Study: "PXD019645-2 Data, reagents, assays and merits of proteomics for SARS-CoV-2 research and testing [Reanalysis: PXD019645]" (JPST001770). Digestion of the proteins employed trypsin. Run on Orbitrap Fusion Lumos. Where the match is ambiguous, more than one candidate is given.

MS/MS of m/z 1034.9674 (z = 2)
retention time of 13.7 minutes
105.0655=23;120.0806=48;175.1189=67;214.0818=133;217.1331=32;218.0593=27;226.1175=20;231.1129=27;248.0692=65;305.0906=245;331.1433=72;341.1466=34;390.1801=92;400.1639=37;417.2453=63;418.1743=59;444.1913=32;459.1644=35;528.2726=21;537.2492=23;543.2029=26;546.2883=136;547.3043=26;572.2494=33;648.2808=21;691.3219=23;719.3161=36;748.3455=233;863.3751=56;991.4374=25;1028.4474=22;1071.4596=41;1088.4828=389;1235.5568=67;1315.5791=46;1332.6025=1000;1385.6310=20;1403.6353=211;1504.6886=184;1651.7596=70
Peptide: SC(cam)GLFTAPFPQDSDELER (prob. 0.99)
Molecular formula: C89H133N23O32S
Precursor error: -0.3 ppm
Share of listed intensity explained: 89%
Backbone bonds with an ion: 14 of 17
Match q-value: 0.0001
Order taken from the database: S1-C2, S13-D14, L16-E17
Peak assignments: 120.0806 (Imm-F), 175.1189 (y1), 218.0593 (int. C(cam)G), 226.1175 (int. PQ), 248.0692 (b2), 305.0906 (b3), 331.1433 (int. C(cam)GL), 341.1466 (int. PQD), 390.1801 (a4), 400.1639 (b4-18), 417.2453 (y3), 418.1743 (b4), 528.2726 (y4-18), 543.2029 (int. PQDSD), 546.2883 (y4), 648.2808 (b6-18), 719.3161 (b7-18), 748.3455 (y6), 863.3751 (y7), 991.4374 (y8), 1071.4596 (y9-17), 1088.4828 (y9), 1235.5568 (y10), 1315.5791 (y11-17), 1332.6025 (y11), 1385.6310 (y12-18), 1403.6353 (y12), 1504.6886 (y13), 1651.7596 (y14)